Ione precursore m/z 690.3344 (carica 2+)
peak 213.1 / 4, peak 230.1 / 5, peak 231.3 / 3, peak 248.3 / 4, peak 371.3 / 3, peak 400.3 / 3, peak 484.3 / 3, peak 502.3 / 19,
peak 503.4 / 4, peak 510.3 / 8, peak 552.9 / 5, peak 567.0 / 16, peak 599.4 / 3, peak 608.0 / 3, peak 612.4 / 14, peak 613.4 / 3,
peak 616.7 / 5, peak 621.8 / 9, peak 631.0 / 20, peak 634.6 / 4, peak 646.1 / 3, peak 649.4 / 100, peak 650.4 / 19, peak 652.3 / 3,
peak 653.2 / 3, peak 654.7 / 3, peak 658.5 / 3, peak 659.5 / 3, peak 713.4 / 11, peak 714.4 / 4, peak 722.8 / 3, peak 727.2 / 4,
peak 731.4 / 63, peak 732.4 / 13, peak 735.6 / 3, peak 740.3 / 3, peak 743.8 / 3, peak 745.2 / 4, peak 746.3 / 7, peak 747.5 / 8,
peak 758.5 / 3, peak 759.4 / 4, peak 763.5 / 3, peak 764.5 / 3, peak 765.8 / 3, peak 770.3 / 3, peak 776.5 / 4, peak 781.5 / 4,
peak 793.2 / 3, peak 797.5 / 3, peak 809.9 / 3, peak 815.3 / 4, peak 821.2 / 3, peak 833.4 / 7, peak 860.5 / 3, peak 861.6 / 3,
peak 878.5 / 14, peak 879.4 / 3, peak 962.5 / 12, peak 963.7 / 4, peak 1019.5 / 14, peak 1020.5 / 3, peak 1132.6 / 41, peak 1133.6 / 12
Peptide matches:
1) DRVMFPSEGIQT (99%)
Modifications: none
Chemical formula: C59H94N16O20S
Calculated monoisotopic mass: 1378.6551 Da
Protein match: Fatty acid synthase subunit alpha (fas2, Q10289)
Residues: 1581-1592
Measured neutral mass: 1378.654 Da
Order not shown by the fragments: D1-V3
Peak identities: 649.4 b5 | 731.4 y7 | 1132.6 b10 | 631.0 b11++ | 502.3 b4 | 650.4 b5 isotope | 567.0 b10++ | 878.5 y8 | 1019.5 b9 | 732.4 y7 isotope | 1133.6 b10 isotope | 962.5 b8 | 713.4 y7-H2O | 621.8 b11-H2O++ | 833.4 b7 | 746.3 b6 | 230.1 y2-H2O | 503.4 b4 isotope | 815.3 b7-H2O | 400.3 y4-H2O | 879.4 y8 isotope | 484.3 b4-H2O | 371.3 b3 | 860.5 y8-H2O | 1020.5 b9 isotope

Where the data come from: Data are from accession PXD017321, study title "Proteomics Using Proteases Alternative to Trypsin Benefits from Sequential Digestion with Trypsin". The sample comes from Schizosaccharomyces pombe OY26. The sample: strain: oy26; material: whole cell lysate; extract: in-gel digest with AspN. Digestion enzyme: Asp-N. Instrument: LTQ Orbitrap Elite, CID. Fragments were measured at unit resolution, so match them within 0.5 m/z.